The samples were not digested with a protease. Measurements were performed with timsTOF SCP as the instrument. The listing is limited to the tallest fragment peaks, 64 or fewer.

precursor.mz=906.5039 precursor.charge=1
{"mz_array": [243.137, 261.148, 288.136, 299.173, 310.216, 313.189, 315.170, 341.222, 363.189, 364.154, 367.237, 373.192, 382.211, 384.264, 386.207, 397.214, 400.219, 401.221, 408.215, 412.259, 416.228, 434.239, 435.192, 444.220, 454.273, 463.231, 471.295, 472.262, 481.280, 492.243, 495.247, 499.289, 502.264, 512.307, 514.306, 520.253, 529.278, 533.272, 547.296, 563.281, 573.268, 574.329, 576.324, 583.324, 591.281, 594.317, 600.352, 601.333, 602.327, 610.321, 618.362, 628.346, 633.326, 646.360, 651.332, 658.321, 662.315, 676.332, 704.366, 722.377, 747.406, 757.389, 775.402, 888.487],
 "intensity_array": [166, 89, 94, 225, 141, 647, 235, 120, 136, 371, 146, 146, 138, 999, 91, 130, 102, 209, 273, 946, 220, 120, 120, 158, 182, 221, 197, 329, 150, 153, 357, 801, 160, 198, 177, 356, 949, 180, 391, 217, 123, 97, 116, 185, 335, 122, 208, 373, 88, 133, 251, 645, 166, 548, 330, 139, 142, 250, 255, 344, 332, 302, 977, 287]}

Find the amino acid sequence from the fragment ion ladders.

Precursor: m/z 906.5039; charge: 1+; neutral mass: 905.497 Da.

The y series goes from the C-terminus, and its starting value is water plus a proton (19.018):
y2 261.148: +242.130 = possibly E + L/I, or K + N (order not shown)
y3 408.215: +147.067 = F
y4 495.247: +87.032 = S
y5 594.317: +99.070 = V
y6 651.332: +57.015 = G
y7 722.377: +71.045 = A
The whole peptide (MH+) lies 184.13 above the last y ion, matching possibly A + L/I (order not shown)

Beginning at a proton (1.007), read the b ions from the N-terminus:
b 313.189: +312.182 = residues not identified by this step
b 412.259: +99.070 = V
b 499.289: +87.030 = S
b 646.360: +147.071 = F
b 775.402: +129.042 = E
Step from the final b ion to the whole peptide (MH+ - H2O): 113.09 = L/I

The steps fix [184.13]AGVSFEL, where a mass stands for residues that they leave open. Read L as L or I.

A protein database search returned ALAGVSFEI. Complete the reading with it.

184.13: AL, 184.121 by calculation
Its calculated mass is 905.486 Da, and the precursor gives 905.497.

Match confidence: 99%
Fragment matches:
| m/z | ion |
|---|---|
| 243.137 | y2-H2O |
| 261.148 | y2 |
| 313.189 | b4 |
| 315.170 | internal AGVS |
| 341.222 | internal LAGV |
| 364.154 | internal SFE |
| 384.264 | a5 |
| 408.215 | y3 |
| 412.259 | b5 |
| 471.295 | a6 |
| 481.280 | b6-H2O |
| 495.247 | y4 |
| 499.289 | b6 |
| 594.317 | y5 |
| 618.362 | a7 |
| 628.346 | b7-H2O |
| 633.326 | y6-H2O |
| 646.360 | b7 |
| 651.332 | y6 |
| 704.366 | y7-H2O |
| 722.377 | y7 |
| 747.406 | a8 |
| 757.389 | b8-H2O |
| 775.402 | b8 |
| 888.487 | parent-H2O |